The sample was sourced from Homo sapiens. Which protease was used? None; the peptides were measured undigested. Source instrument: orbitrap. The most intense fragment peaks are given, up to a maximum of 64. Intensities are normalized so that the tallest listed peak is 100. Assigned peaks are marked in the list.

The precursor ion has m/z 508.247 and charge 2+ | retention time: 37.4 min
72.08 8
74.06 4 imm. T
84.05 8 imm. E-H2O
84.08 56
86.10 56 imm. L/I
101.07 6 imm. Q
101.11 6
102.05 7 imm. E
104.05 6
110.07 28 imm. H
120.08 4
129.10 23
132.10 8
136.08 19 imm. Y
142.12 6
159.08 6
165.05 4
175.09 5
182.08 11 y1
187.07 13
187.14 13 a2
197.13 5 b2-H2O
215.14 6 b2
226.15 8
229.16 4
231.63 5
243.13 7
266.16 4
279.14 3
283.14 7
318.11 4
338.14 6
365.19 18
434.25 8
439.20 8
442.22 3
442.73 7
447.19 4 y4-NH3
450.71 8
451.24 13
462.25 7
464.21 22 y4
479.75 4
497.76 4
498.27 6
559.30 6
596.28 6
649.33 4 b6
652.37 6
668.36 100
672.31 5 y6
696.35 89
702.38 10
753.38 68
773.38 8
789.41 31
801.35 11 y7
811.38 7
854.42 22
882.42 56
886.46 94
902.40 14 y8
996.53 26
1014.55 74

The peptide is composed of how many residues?
A total of 9 residues.

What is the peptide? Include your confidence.
LTEAHPGQY
Match probability: 99%
Close rivals: none found

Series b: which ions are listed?
b2 and b6.

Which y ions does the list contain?
y1, y4, y6, y7 and y8.

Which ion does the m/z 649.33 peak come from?
The m/z 649.33 peak is b6, meaning the first 6 residues (LTEAHP), charge 1+.

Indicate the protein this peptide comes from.
Chimeric ERCC6-PGBD3 protein (ERCC6, P0DP91), residues 807 to 815 (not unique: other genes encoding it, 1).